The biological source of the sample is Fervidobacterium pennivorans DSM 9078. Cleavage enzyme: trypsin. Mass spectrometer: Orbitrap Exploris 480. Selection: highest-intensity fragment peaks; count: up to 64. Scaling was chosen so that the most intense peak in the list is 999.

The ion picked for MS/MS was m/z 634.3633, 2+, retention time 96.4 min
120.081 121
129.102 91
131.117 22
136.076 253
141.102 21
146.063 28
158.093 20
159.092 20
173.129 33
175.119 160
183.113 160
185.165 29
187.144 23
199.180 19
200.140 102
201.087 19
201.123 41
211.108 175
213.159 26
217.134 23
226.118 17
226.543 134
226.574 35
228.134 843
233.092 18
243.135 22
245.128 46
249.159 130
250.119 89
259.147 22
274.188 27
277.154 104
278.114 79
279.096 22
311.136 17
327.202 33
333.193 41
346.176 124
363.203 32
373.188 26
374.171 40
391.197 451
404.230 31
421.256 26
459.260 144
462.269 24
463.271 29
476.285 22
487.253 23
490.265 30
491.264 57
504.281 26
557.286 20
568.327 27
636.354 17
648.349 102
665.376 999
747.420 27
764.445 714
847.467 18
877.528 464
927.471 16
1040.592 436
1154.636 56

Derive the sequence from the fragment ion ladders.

Converting the precursor at m/z 634.3633 (2+) to neutral mass gives 1266.712 Da.

y ladder, read from the C-terminal end, beginning with water plus a proton (19.018):
y1 175.119: +156.101 = R
y2 274.188: +99.069 = V
y3 421.256: +147.068 = F
y4 568.327: +147.071 = F
y5 665.376: +97.049 = P
y6 764.445: +99.069 = V
y7 877.528: +113.083 = L/I
y8 1040.592: +163.064 = Y
y9 1154.636: +114.044 = N
Mass difference, last y ion to MH+: 113.08 = L/I

b ions in order from the N-terminus, measured from a proton (1.007):
b2 228.134: +227.127 = perhaps A + R, or L/I + N, or Q + V (order unknown)
b3 391.197: +163.063 = Y
b4 504.281: +113.084 = L/I
b(n) 847.467: +343.186 = an open gap
Whole peptide (MH+, less water) minus the last b ion: 402.24 = an open gap

Match = LNYIVPFFVR, mass (calc.) = 1266.712 Da. The masses do not tell L from I, so that choice is not read from the ladders.

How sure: 99%
Peaks accounted for: 175.119 = y1 +R | 274.188 = y2 +V | 421.256 = y3 +F | 568.327 = y4 +F | 665.376 = y5 +P | 333.193 = y5++ | 764.445 = y6 +V | 877.528 = y7 +I | 1040.592 = y8 +Y | 1154.636 = y9 +N | 228.134 = b2 +LN | 391.197 = b3 +Y | 504.281 = b4 +I | 847.467 = b7 +VPF | 158.093 = y1-NH3 | 404.230 = y3-NH3 | 648.349 = y5-NH3 | 747.420 = y6-NH3 | 211.108 = b2-NH3 | 373.188 = b3-H2O | 374.171 = b3-NH3 | 487.253 = b4-NH3 | 200.140 = a2 | 363.203 = a3 | 476.285 = a4 | 185.165 = IV-CO internal | 213.159 = IV internal | 217.134 = PF-CO internal | 245.128 = PF internal | 249.159 = YI-CO internal | 250.119 = NY-CO internal | 277.154 = YI internal | 278.114 = NY internal | 490.265 = NYIV internal | 491.264 = VPFF internal | 120.081 = imm. F | 136.076 = imm. Y